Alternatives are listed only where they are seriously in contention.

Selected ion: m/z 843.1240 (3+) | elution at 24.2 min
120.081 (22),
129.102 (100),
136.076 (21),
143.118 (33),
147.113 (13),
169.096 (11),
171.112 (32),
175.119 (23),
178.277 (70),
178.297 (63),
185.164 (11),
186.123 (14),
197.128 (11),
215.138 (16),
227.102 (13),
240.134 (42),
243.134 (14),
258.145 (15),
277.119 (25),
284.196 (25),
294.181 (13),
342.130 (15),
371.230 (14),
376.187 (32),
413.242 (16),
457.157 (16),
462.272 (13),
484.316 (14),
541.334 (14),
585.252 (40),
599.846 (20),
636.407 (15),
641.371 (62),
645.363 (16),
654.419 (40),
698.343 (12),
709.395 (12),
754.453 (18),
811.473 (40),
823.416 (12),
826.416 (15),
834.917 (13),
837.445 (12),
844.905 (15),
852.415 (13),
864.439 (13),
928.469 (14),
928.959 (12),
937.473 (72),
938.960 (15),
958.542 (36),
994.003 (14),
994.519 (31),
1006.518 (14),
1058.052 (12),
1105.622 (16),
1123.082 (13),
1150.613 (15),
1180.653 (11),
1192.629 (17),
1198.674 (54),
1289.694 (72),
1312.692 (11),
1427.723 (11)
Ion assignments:
* 175.119 = y1
* 641.371 = y6
* 754.453 = y7
* 811.473 = y8
* 958.542 = y9
* 1105.622 = y10
* 1192.629 = y11
* 1289.694 = y12
* 645.363 = y12 2+
* 709.395 = y13 2+
* 937.473 = y17 2+
* 994.003 = y18 2+
* 1058.052 = y19 2+
* 171.112 = b2
* 284.196 = b3
* 413.242 = b4
* 541.334 = b5
* 654.419 = b6
* 928.469 = y17-H2O 2+
* 928.959 = y17-NH3 2+
* 636.407 = b6-H2O
* 143.118 = a2
* 837.445 = precursor-NH3 3+
* 169.096 = int PA
* 215.138 = int IE-CO
* 227.102 = int PE
* 240.134 = int EK-H2O
* 243.134 = int IE
* 258.145 = int EK
* 342.130 = int PED
* 371.230 = int IEK
* 457.157 = int PEDD
* 585.252 = int PEDDK
* 120.081 = Imm-F
Top candidate: AVIEKLPEDDKPSFFGLPANIAR
Posterior probability: 0.99
Modifications: none
Molecular formula: C116H183N29O34
Explained intensity: 55%
Cleavages seen: 14 of 22
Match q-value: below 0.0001
Neutral mass: 2526.350 Da

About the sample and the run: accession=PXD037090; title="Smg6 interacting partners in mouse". Sample species: Mus musculus. Sample details: material: chromatoid body from testis; genotype: Smg6 germ-cell conditional knockout (Ngn3-Cre); extract: DDX4 immunoprecipitation (chromatoid body isolation). The proteins underwent trypsin digestion. Recorded with HCD fragmentation (instrument: LTQ Orbitrap Elite).